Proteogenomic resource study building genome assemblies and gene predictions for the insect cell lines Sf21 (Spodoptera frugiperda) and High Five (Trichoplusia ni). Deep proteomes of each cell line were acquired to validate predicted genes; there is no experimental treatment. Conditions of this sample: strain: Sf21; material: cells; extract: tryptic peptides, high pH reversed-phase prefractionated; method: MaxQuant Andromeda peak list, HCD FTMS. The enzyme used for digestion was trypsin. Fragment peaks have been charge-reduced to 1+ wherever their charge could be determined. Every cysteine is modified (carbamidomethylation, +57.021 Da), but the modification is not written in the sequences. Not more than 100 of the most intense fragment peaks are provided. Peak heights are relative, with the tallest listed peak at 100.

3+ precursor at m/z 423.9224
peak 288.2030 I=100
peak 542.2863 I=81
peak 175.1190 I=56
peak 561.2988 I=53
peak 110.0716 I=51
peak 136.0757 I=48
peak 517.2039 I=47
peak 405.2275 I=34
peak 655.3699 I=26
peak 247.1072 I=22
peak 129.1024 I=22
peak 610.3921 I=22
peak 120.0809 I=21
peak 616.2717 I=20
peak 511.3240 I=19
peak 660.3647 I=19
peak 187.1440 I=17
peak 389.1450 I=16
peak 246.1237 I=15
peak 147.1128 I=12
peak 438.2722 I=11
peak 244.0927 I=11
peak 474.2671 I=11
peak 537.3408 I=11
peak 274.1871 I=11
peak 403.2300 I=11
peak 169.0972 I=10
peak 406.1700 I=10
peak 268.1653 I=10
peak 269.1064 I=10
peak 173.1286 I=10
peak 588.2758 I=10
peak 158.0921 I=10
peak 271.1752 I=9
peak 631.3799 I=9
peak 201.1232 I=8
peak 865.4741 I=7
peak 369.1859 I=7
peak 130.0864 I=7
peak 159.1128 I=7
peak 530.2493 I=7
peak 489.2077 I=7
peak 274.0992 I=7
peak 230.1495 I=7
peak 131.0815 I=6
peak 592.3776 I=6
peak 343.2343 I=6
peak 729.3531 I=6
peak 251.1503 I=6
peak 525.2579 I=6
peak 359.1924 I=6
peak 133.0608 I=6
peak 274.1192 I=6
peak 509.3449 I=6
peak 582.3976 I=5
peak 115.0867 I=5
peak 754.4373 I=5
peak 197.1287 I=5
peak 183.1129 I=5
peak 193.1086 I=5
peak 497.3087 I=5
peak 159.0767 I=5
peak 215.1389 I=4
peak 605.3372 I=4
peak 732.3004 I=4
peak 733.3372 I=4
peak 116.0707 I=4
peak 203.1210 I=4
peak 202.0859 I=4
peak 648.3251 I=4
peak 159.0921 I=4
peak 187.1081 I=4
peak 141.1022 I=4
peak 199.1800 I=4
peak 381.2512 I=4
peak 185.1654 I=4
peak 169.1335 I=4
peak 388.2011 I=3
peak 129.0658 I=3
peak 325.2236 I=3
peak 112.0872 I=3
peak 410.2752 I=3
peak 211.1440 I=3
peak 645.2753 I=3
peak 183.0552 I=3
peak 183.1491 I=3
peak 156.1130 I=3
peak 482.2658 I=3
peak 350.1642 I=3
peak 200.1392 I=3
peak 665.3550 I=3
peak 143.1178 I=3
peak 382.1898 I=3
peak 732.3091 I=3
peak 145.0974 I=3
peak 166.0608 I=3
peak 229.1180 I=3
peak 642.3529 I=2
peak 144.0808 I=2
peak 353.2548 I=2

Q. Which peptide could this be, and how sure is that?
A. {"TKLPAVVSADLR": "confident"}

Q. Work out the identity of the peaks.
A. 112.0872 imm(R-NH3); 158.0921 y1-NH3; 175.1190 y1; 230.1495 b2; 268.1653 internal PAV; 271.1752 y2-NH3; 288.2030 y2; 325.2236 b3-H2O; 343.2343 b3; 381.2512 internal LPAV; 403.2300 y3; 410.2752 internal KLPA; 474.2671 y4; 511.3240 b5; 561.2988 y5; 582.3976 a6; 592.3776 b6-H2O; 610.3921 b6; 642.3529 y6-H2O; 660.3647 y6

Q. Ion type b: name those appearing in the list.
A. b2, b3, b5 and b6.